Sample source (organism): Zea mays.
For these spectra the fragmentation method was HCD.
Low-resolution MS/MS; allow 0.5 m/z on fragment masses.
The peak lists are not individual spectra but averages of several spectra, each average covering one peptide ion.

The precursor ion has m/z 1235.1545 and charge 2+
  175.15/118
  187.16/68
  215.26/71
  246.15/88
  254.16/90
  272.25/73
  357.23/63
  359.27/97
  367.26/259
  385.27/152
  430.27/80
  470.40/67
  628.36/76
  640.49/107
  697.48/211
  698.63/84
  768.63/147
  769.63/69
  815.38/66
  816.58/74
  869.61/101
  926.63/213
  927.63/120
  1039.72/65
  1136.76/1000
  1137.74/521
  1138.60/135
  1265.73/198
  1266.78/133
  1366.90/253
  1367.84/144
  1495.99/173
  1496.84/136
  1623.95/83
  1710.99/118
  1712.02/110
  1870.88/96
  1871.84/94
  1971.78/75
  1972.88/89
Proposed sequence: LGITITC(cam)SQETEPLGTAGPLALAR
Match probability: 98%
PTMs: carbamidomethylation on C7 | Formula: C106H181N29O36S | Calculated mass: 2468.2945 Da | Share of listed intensity explained: 86%
Annotated peaks: y(1) (175.15), y(2) (246.15), a(4) (357.23), y(3) (359.27), b(4)-H2O (367.26), b(4) (385.27), y(4) (430.27), a(5) (470.40), y(6) (640.49), y(7) (697.48), y(7) isotope (698.63), y(8) (768.63), y(8) isotope (769.63), y(9) (869.61), y(10) (926.63), y(10) isotope (927.63), y(11) (1039.72), y(12) (1136.76), y(12) isotope (1137.74), y(13) (1265.73), y(13) isotope (1266.78), y(14) (1366.90), y(14) isotope (1367.84), y(15) (1495.99), y(15) isotope (1496.84), y(16) (1623.95), y(17) (1710.99), y(17) isotope (1712.02), y(18) (1870.88), y(18) isotope (1871.84)